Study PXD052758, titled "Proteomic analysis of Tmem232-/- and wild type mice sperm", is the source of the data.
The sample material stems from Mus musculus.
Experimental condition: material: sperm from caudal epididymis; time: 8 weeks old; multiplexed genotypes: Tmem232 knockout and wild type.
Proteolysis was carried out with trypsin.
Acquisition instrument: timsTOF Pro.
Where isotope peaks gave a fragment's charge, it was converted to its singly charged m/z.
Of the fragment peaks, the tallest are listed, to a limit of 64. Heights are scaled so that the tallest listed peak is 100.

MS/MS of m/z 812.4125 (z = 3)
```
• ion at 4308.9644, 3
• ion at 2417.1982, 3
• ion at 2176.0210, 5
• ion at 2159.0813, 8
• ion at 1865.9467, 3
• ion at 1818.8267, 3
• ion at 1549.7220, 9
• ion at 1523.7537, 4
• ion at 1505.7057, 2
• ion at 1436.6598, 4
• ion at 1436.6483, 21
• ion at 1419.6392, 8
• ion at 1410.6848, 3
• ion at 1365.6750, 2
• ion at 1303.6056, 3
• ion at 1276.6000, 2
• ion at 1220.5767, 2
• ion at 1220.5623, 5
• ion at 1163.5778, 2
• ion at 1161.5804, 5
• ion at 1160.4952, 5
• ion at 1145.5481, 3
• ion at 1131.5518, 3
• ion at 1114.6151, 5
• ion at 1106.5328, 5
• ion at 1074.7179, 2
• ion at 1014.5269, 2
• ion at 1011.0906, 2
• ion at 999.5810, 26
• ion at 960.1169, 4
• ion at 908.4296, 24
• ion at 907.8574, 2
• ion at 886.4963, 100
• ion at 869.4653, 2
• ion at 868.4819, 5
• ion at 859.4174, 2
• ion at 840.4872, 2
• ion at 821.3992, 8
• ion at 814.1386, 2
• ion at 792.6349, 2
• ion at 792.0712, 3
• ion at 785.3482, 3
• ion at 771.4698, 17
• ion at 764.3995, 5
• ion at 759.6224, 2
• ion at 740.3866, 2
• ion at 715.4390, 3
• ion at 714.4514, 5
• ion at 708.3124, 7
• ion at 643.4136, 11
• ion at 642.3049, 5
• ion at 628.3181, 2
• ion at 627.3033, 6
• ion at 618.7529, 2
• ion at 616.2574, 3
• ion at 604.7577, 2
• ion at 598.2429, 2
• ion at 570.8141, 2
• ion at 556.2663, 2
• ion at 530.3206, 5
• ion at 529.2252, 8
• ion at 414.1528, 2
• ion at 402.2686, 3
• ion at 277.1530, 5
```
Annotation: {"402.2686": "y4", "530.3206": "y5", "643.4136": "y6", "714.4514": "y7", "771.4698": "y8", "886.4963": "y9", "999.5810": "y10", "1114.6151": "y11", "764.3995": "y16++", "1014.5269": "y20++", "2159.0813": "y21", "1161.5804": "y22++", "277.1530": "b2", "708.3124": "b5", "821.3992": "b6", "908.4296": "b7", "1106.5328": "b9", "1220.5767": "b11", "1436.6483": "b13", "1549.7220": "b14", "2176.0210": "b21", "869.4653": "y9-NH3", "628.3181": "y13-NH3++", "1145.5481": "b10-H2O", "1303.6056": "b12-H2O", "529.2252": "int PTGGTD"}
Proposed sequence: IYMYHLSPTGGTDIN[Deamidated]GALQAAIK
Probability: 0.99
Mods: deamidation on N15; Calculated mass: 2434.2202 Da; Bonds covered: 17 of 22; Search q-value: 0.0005; Protein match: Inter-alpha-trypsin inhibitor heavy chain H5 (Itih5, Q8BJD1); Protein's organism: Mus musculus; Order not fixed by the main ion series: Y4-H5, P8-T9, I22-K23